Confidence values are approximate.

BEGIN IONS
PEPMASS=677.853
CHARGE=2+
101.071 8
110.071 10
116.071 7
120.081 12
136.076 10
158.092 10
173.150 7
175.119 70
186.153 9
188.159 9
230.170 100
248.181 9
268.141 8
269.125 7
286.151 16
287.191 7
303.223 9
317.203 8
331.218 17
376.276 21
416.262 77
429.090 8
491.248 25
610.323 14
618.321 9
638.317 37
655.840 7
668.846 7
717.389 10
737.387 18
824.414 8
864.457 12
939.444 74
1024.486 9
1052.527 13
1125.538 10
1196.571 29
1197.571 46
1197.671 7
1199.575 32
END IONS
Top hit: [+229.1629]-TC[+57.0215]FVSDLQR
Conf.: 99%
Next best: none
Mods: a TMT 6/10/11-plex tag on the N-terminus and carbamidomethylation on C2; Elemental formula: C55[13C]4H96N15[15N]O18S; Intensity explained: 69%; Protein: Actin related protein 10 (Actr10, A0A8I6A8R4); Position in protein: 276-284; Order not fixed by the main ion series: none
Fragment ions:
175.119	y1
416.262	y3
618.321	y5
717.389	y6
864.457	y7
1024.486	y8
331.218	b1
491.248	b2
638.317	b3
737.387	b4
824.414	b5
939.444	b6
1052.527	b7
158.092	y1-NH3
286.151	y2-NH3
303.223	a1
610.323	a3
668.846	parent-H2O++
101.071	imm(Q)
120.081	imm(F)
230.170	whole tag

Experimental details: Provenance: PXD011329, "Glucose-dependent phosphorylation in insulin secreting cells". Sample: Rattus norvegicus. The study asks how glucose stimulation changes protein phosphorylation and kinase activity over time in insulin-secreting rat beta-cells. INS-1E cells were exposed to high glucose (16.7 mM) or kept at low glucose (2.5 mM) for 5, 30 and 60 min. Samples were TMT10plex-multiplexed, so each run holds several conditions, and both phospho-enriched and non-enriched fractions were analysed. Recorded for this sample: strain: INS-1E; material: cell lysate; medium: Krebs-Ringer bicarbonate HEPES buffer; multiplexed conditions: high glucose 16.7 mM and low glucose 2.5 mM at 5, 30 and 60 min. Proteins were cut into peptides with trypsin. For these measurements the instrument was LTQ Orbitrap Elite.